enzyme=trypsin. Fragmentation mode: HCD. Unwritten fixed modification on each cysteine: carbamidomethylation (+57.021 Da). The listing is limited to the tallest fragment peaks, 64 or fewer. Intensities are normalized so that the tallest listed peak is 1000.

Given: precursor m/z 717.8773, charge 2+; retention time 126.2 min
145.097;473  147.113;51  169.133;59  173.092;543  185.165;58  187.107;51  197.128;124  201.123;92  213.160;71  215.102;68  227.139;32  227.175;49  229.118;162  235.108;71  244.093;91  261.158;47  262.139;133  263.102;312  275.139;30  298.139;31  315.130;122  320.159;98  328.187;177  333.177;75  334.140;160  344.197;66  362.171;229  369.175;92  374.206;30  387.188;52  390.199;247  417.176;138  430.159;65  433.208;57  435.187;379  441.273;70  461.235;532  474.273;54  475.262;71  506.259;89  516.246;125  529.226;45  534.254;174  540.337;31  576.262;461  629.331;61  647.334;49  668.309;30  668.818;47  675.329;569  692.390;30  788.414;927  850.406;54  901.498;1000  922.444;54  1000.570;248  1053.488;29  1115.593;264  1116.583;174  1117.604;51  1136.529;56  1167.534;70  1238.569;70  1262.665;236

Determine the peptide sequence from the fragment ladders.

For the precursor at m/z 717.8773 in charge state 2+, the neutral mass is 1433.740 Da.

y series, reading in from the C-terminus, initial value water plus a proton (19.018):
y1 147.113: +128.095 = K
y2 262.139: +115.026 = tentatively D
y3 333.177: +71.038 = A
y4 390.199: +57.022 = G
y5 461.235: +71.036 = A
y6 576.262: +115.027 = D
y7 675.329: +99.067 = V
y8 788.414: +113.085 = L/I
y9 901.498: +113.084 = L/I
y10 1000.570: +99.072 = V
y11 1115.593: +115.023 = D
y12 1262.665: +147.072 = F
The gap from the last y ion to the whole peptide (MH+) is 172.08, which corresponds to a gap that may be A + T (this step gives no order)

b series (read from the N-terminus; start 1.007, a proton):
b2 173.092: +172.085 = a gap that may be A + T (this step gives no order)
b3 320.159: +147.067 = F
b4 435.187: +115.028 = D
b5 534.254: +99.067 = V
b6 647.334: +113.080 = L/I

Partial sequence: {172.085}FDVLLVDAGA{115.026}K. L is written for L/I.

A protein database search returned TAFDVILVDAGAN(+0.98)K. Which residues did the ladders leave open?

- TA: calculated 172.085, observed 172.085
- N(+0.98): calculated 115.027, observed 115.026
Total: 1433.740 Da calculated, 1433.740 Da from the precursor.

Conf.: high, 98%
Ion assignments: y1 = 147.11 | y2 = 262.14 | y3 = 333.18 | y4 = 390.20 | y5 = 461.24 | y6 = 576.26 | y7 = 675.33 | y8 = 788.41 | y9 = 901.50 | y10 = 1000.57 | y11 = 1115.59 | y12 = 1262.67 | b2 = 173.09 | b3 = 320.16 | b4 = 435.19 | b5 = 534.25 | b6 = 647.33 | b4-H2O = 417.18 | b5-H2O = 516.25 | b6-H2O = 629.33 | a2 = 145.10 | a5 = 506.26 | VI-CO internal = 185.17 | DV-CO internal = 187.11 | VI internal = 213.16 | DV internal = 215.10 | IL internal = 227.18 | FD-CO internal = 235.11 | DAG internal = 244.09 | FD internal = 263.10 | DAGA internal = 315.13 | DVI internal = 328.19 | AFD internal = 334.14 | FDV internal = 362.17 | AFDV internal = 433.21 | DVIL internal = 441.27